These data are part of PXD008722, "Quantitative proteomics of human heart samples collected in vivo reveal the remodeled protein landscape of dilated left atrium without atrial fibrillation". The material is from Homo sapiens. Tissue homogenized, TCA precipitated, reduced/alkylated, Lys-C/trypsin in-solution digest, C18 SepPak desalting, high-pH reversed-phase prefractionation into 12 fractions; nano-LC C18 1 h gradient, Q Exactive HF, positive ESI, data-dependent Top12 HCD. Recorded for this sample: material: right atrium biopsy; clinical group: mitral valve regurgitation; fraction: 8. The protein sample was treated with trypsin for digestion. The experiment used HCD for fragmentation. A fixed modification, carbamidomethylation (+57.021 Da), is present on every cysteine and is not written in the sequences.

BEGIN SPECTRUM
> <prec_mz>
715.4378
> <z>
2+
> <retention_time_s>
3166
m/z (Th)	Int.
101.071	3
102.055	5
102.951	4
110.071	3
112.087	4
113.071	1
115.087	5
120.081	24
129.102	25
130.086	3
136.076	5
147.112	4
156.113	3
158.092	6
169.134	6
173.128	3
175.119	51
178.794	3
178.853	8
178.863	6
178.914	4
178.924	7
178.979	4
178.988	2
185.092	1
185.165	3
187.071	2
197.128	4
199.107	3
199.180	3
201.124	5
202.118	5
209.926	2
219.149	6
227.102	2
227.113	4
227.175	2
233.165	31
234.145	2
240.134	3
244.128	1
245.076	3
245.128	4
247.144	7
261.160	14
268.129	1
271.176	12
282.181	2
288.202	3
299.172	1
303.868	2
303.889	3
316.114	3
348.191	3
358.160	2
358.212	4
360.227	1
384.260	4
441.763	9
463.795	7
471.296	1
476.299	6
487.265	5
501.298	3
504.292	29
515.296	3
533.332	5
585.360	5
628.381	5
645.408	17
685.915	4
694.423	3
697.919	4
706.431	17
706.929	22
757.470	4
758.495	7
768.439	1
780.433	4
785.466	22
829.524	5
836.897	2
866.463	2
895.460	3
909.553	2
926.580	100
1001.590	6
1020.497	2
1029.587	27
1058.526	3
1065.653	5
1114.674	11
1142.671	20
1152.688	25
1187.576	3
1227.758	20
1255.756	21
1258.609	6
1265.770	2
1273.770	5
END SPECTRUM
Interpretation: FLSRPALPFILR - confident
Monoisotopic mass: 1428.8605 Da; Precursor error: +0.4 ppm; Intensity explained: 74%; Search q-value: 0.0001; Species: Homo sapiens; Measured neutral mass: 1428.861 Da; Residues the ladder does not order: F1-L2
Fragment matches: 175.119 is y1, 288.202 is y2, 645.408 is y5, 758.495 is y6, 829.524 is y7, 926.580 is y8, 463.795 is y8²⁺, 585.360 is y10²⁺, 261.160 is b2, 348.191 is b3, 504.292 is b4, 785.466 is b7, 441.763 is b8²⁺, 1029.587 is b9, 515.296 is b9²⁺, 1142.671 is b10, 1255.756 is b11, 628.381 is b11²⁺, 158.092 is y1-NH3, 271.176 is y2-NH3, 384.260 is y3-NH3, 909.553 is y8-NH3, 1065.653 is y9-NH3, 533.332 is y9-NH3²⁺, 1152.688 is y10-NH3, 1265.770 is y11-NH3, 487.265 is b4-NH3, 768.439 is b7-NH3, 233.165 is a2, 476.299 is a4, 757.470 is a7, 1001.590 is a9, 1114.674 is a10, 1227.758 is a11, 706.431 is precursor-H2O²⁺, 706.929 is precursor-NH3²⁺, 173.128 is int. LS-CO, 199.180 is int. IL-CO, 201.124 is int. LS, 227.175 is int. IL, 245.128 is int. PF, 282.181 is int. PAL, 358.212 is int. LPF, 471.296 is int. LPFI, 112.087 is immonium R-NH3, 120.081 is immonium F